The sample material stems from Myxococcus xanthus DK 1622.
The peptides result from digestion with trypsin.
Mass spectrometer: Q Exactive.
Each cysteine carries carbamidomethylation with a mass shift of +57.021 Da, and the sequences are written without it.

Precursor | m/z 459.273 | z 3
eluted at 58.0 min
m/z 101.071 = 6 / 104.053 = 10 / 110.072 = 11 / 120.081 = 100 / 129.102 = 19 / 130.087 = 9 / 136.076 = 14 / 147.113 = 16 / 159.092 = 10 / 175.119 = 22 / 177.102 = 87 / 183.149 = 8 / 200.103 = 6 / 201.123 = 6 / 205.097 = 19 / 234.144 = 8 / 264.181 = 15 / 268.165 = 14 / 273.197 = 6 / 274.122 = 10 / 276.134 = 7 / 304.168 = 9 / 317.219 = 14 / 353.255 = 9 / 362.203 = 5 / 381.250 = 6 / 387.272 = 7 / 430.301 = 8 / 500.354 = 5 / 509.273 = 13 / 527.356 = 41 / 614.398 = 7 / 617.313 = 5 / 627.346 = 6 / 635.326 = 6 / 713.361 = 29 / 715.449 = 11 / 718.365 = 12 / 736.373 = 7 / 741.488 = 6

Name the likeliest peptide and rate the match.
AQQHGITIPLGLK
Posterior probability: 99%

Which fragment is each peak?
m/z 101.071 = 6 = Q immonium / 104.053 = 10 = ? / 110.072 = 11 = H immonium / 120.081 = 100 = ? / 129.102 = 19 = y1-H2O / 130.087 = 9 = y1-NH3 / 136.076 = 14 = ? / 147.113 = 16 = y1 / 159.092 = 10 = ? / 175.119 = 22 = ? / 177.102 = 87 = ? / 183.149 = 8 = ? / 200.103 = 6 = b2 / 201.123 = 6 = ? / 205.097 = 19 = ? / 234.144 = 8 = ? / 264.181 = 15 = y5++ / 268.165 = 14 = int. PLG / 273.197 = 6 = ? / 274.122 = 10 = ? / 276.134 = 7 = ? / 304.168 = 9 = ? / 317.219 = 14 = y3 / 353.255 = 9 = ? / 362.203 = 5 = ? / 381.250 = 6 = int. IPLG / 387.272 = 7 = ? / 430.301 = 8 = y4 / 500.354 = 5 = ? / 509.273 = 13 = ? / 527.356 = 41 = y5 / 614.398 = 7 = ? / 617.313 = 5 = b6-H2O / 627.346 = 6 = ? / 635.326 = 6 = b6 / 713.361 = 29 = ? / 715.449 = 11 = ? / 718.365 = 12 = b7-H2O / 736.373 = 7 = b7 / 741.488 = 6 = y7